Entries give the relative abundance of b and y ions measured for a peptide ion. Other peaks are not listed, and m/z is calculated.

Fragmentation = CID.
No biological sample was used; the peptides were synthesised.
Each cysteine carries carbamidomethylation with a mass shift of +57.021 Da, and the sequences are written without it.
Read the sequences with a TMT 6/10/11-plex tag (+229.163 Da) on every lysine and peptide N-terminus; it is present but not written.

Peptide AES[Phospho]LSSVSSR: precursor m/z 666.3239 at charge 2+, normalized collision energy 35
> 262.151 ... 8 <y2>
> 301.207 ... 12 <b1>
> 349.183 ... 31 <y3>
> 430.250 ... 38 <b2>
> 448.251 ... 25 <y4>
> 451.703 ... 2 <y8 2+>
> 516.224 ... 5 <y9 2+>
> 535.283 ... 43 <y5>
> 597.248 ... 14 <b3>
> 622.315 ... 45 <y6>
> 710.332 ... 3 <b4>
> 735.400 ... 100 <y7>
> 797.364 ... 7 <b5>
> 884.396 ... 8 <b6>
> 902.398 ... 21 <y8>
> 983.465 ... 2 <b7>
> 1031.441 ... 2 <y9>
> 1070.497 ... 1 <b8>
> 1157.529 ... 5 <b9>

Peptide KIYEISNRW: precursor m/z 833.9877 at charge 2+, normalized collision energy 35
> 475.241 ... 4 <y3>
> 496.813 ... 12 <b4 2+>
> 553.355 ... 7 <b5 2+>
> 562.273 ... 7 <y4>
> 587.428 ... 23 <b1>
> 596.871 ... 5 <b6 2+>
> 653.892 ... 9 <b7 2+>
> 675.357 ... 52 <y5>
> 700.512 ... 14 <b2>
> 731.943 ... 100 <b8 2+>
> 804.400 ... 25 <y6>
> 863.576 ... 11 <b3>
> 967.463 ... 16 <y7>
> 992.618 ... 43 <b4>
> 1080.547 ... 16 <y8>
> 1105.702 ... 11 <b5>
> 1192.734 ... 5 <b6>
> 1306.777 ... 7 <b7>

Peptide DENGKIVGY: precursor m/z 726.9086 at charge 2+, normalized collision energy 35
> 345.197 ... 14 <b1>
> 474.240 ... 10 <b2>
> 501.785 ... 42 <b5 2+>
> 558.327 ... 67 <b6 2+>
> 588.283 ... 5 <b3>
> 607.861 ... 100 <b7 2+>
> 636.372 ... 40 <b8 2+>
> 645.304 ... 22 <b4>
> 808.513 ... 2 <y5>
> 865.534 ... 6 <y6>
> 979.577 ... 13 <y7>
> 1002.562 ... 3 <b5>
> 1108.620 ... 11 <y8>
> 1115.646 ... 2 <b6>